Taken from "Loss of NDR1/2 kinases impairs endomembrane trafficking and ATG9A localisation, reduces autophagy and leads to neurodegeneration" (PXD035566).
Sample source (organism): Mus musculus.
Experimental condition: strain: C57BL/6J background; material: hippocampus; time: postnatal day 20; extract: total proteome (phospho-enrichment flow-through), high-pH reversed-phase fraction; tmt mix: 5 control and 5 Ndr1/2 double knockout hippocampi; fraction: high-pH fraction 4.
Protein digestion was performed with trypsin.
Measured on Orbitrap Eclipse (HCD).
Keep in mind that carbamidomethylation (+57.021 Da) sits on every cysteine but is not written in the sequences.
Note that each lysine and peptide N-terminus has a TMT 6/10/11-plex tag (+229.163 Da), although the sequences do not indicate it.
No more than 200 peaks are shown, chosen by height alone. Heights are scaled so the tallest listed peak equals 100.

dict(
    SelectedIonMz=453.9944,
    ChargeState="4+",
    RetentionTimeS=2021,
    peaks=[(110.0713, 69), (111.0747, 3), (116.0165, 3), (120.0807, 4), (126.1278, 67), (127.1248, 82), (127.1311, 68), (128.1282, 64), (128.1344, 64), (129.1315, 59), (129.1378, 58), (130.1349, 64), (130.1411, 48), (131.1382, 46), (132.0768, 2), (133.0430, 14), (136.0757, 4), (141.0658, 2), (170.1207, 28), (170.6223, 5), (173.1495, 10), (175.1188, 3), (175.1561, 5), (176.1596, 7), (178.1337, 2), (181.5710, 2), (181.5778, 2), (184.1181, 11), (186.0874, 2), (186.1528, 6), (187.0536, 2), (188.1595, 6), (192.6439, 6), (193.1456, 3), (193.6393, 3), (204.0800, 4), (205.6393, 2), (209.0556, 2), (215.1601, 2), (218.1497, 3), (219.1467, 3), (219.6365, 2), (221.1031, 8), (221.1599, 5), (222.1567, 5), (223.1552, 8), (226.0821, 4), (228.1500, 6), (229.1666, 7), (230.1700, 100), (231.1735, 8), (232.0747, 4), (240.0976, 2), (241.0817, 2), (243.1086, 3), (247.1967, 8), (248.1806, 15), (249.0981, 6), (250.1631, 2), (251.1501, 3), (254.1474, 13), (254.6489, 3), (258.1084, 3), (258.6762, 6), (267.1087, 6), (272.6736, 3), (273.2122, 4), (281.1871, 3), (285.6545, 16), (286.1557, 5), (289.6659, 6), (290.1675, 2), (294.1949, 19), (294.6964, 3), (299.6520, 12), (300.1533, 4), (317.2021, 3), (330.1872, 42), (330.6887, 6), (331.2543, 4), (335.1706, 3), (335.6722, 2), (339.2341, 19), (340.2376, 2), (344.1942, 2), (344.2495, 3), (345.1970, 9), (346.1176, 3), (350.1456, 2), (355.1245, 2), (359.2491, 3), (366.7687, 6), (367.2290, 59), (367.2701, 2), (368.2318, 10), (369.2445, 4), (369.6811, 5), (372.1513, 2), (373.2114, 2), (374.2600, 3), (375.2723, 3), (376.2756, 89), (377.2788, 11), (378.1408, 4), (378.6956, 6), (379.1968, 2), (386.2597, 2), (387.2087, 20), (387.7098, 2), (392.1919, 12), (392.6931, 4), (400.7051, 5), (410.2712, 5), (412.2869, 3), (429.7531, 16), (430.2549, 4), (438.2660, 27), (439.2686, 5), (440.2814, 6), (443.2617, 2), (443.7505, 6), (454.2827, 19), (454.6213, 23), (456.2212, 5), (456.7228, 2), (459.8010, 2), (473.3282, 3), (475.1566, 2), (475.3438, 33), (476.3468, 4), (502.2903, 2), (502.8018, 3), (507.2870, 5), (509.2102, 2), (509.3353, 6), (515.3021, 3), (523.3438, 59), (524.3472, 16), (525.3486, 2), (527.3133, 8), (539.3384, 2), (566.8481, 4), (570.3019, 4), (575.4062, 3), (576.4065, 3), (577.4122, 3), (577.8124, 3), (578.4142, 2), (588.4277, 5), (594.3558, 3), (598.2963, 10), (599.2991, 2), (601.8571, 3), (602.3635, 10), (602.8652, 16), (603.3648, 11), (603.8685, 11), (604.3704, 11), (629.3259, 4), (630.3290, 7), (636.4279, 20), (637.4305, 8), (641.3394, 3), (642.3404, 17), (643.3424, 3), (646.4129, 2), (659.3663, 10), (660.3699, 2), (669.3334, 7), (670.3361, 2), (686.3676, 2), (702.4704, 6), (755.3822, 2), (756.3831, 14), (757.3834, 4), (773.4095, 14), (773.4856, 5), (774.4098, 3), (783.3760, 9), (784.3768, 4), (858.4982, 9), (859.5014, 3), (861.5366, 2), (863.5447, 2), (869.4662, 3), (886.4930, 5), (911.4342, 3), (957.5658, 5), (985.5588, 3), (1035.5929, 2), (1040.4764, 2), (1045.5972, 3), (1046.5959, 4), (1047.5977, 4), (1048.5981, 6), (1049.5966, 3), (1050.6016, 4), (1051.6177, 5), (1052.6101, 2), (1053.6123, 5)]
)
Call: HACANQEHIFK
ID confidence: very strong, 99%
Other contenders: none found
Theoretical neutral mass: 1811.9507 Da
Mass error: -1.2 ppm
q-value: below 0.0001
Protein match: Agrin (Agrn, A2ASQ1)
Protein positions: 196-206
Precursor neutral mass: 1811.948 Da
Marked peaks: immonium H at 110.07 | immonium H isotope at 111.07 | immonium F at 120.08 | reporter ion at 126.13 | reporter ion at 127.12 | reporter ion at 127.13 | reporter ion at 128.13 | reporter ion at 128.13 | reporter ion at 129.13 | reporter ion at 129.14 | reporter ion at 130.13 | reporter ion at 130.14 | reporter ion at 131.14 | immonium C(cam) at 133.04 | b1++ at 184.12 | b2++ at 219.64 | cleaved tag at 230.17 | cleaved tag isotope at 231.17 | b3++ at 299.65 | b3++ isotope at 300.15 | b4++ at 335.17 | b4++ isotope at 335.67 | a1+ at 339.23 | a1+ isotope at 340.24 | int. CAN at 346.12 | y1-NH3+ at 359.25 | b1+ at 367.23 | b1+ isotope at 368.23 | int. NQE at 372.15 | y1+ at 376.28 | y1+ isotope at 377.28 | b5++ at 392.19 | b5++ isotope at 392.69 | a2+ at 410.27 | b2+ at 438.27 | b2+ isotope at 439.27 | b6++ at 456.22 | b6++ isotope at 456.72 | y6-NH3++ at 507.29 | int. NQEH at 509.21 | y2+ at 523.34 | y2+ isotope at 524.35 | y2+ 2nd isotope at 525.35 | a3+ at 570.30 | b3+ at 598.30 | b3+ isotope at 599.30 | y3+ at 636.43 | y3+ isotope at 637.43 | a4+ at 641.34 | b4+ at 669.33 | b4+ isotope at 670.34 | a5+ at 755.38 | y4+ at 773.49 | b5+ at 783.38 | b5+ isotope at 784.38 | b6+ at 911.43 | b7+ at 1040.48